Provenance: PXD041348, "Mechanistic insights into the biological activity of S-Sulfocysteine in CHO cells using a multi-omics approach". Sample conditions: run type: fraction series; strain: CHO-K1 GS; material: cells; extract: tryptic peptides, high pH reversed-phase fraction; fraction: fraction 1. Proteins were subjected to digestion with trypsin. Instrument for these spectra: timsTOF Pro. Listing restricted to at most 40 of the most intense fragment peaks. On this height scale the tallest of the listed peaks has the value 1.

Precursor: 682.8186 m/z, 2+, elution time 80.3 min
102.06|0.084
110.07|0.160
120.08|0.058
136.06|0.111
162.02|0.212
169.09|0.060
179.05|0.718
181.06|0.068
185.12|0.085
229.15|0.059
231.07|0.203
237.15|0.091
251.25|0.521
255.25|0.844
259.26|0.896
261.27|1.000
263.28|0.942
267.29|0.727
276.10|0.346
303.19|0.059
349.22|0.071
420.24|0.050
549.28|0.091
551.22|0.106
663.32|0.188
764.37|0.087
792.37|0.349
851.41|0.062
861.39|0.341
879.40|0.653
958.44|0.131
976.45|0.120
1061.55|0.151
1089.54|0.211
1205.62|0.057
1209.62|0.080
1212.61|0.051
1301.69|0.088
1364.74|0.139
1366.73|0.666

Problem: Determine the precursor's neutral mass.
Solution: The m/z less the proton mass (1.00728), all multiplied by 2, is 1363.623 Da.

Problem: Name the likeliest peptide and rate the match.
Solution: [+304.2071]-DENESPIPC[+57.0215]
Confidence in the match: very strong, 99%

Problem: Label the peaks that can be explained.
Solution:
ion	m/z
imm. E	102.06
y1	179.05
y2	276.10
b1	420.24
b2	549.28
b3	663.32
b4	792.37
a5	851.41
b5-H2O	861.39
b5	879.40
b6-H2O	958.44
b6	976.45
a7	1061.55
b7	1089.54

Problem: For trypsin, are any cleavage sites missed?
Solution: No missed sites.

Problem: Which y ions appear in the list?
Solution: y1 and y2.

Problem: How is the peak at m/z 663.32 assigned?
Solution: The peak at m/z 663.32 belongs to b3, i.e. the first 3 residues (DEN), charge 1+.

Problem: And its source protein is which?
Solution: Peroxidasin (Pxdn, G3HBI1), residues 959 to 967.